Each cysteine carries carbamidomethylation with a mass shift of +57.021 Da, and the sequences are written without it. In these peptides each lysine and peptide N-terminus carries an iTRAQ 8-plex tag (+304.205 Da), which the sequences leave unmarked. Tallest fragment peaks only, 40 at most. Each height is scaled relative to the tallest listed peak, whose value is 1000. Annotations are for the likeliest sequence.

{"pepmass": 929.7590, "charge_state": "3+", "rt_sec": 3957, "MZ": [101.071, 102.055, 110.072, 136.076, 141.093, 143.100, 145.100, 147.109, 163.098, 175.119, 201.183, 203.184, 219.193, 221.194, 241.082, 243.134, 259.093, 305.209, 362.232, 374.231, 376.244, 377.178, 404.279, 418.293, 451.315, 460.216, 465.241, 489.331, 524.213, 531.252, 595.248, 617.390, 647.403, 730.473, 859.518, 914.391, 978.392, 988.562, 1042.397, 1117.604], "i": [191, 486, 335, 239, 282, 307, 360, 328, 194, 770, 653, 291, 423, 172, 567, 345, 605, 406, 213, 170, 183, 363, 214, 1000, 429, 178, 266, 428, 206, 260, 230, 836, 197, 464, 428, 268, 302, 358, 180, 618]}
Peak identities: 175.12 = y1; 377.18 = y3; 524.21 = y4; 595.25 = y5; 1042.40 = y9; 418.29 = b1; 489.33 = b2; 617.39 = b3; 730.47 = b4; 859.52 = b5; 988.56 = b6; 1117.60 = b7; 460.22 = y4-CH4SO; 531.25 = y5-CH4SO; 978.39 = y9-CH4SO; 101.07 = Imm-Q; 102.06 = Imm-E
Matches: {"IAQLEEELEEEQGNM[+15.9949]EAM[+15.9949]SDR": "firm"}
Modifications: oxidation on M15 and oxidation on M18
Intensity explained: 49%
Bond coverage: 12 of 20
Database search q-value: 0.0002
From protein: Myosin-11 (MYH11, P35749)
Organism: Homo sapiens
Measured neutral mass: 2786.255 Da
Order not fixed by the main ion series: L8-Q12, G13-E16, S19-D20

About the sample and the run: The sample derives from Homo sapiens. Sample conditions: material: uterosacral ligament connective tissue. The protease here was trypsin. The instrument used was Q Exactive.